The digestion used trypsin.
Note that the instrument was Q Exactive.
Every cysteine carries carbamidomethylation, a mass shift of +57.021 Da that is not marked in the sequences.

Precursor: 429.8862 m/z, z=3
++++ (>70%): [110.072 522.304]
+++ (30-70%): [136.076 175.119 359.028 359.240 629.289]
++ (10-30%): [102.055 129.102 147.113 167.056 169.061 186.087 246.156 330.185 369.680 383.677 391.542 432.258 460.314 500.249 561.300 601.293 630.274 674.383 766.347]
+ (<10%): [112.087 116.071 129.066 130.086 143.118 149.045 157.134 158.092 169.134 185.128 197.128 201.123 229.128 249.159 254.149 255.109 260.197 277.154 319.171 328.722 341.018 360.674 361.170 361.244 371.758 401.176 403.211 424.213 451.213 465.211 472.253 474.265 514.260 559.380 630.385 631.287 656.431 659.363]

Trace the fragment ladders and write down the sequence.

The precursor is at m/z 429.8862, its charge is 3+, and its neutral mass is 1286.637 Da.

y ladder as read from the C-terminus, with water plus a proton (19.018) as the base:
y1 175.119: +156.101 = R
y2 246.156: +71.037 = A
y3 359.240: +113.084 = L/I
y4 522.304: +163.064 = Y
y5 659.363: +137.059 = H
Delta (MH+ - last y): 628.28 = a stretch that the mass alone does not identify

b ions in order from the N-terminus, measured from a proton (1.007):
b(n) 401.176: +400.169 = a stretch that the mass alone does not identify
b(n) 500.249: +99.073 = V
b(n) 629.289: +129.040 = E
b(n) 766.347: +137.058 = H

What the steps support is <gap 400.169>VEHYLAR; they leave the rest open. L is written for L/I.

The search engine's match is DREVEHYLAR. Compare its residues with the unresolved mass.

The gap of 400.169 is DRE, calculated 400.171.
The peptide's calculated mass is 1286.637 Da.

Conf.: 99%
Peak identities:
* 110.072 = imm. H
* 522.304 = y4
* 629.289 = b5
* 359.240 = y3
* 175.119 = y1
* 136.076 = imm. Y
* 383.677 = b6^2+
* 330.185 = y5^2+
* 246.156 = y2
* 500.249 = b4
* 766.347 = b6
* 601.293 = a5
* 391.542 = y9^3+
* 102.055 = imm. E
* 659.363 = y5
* 158.092 = y1-NH3
* 401.176 = b3
* 472.253 = a4
* 157.134 = int. LA-CO
* 255.109 = b2-NH3
* 514.260 = int. REVE
* 229.128 = y2-NH3
* 185.128 = int. LA
* 249.159 = int. YL-CO
* 424.213 = p-NH3^3+
* 465.211 = b7^2+
* 112.087 = imm. R-NH3
* 277.154 = int. YL
Probably co-isolated: NKTGNDPVVTLK/3 at m/z 429.24, with y1 147.113, y2 260.197, y3 361.244, y4 460.314, y5 559.380, y6 656.431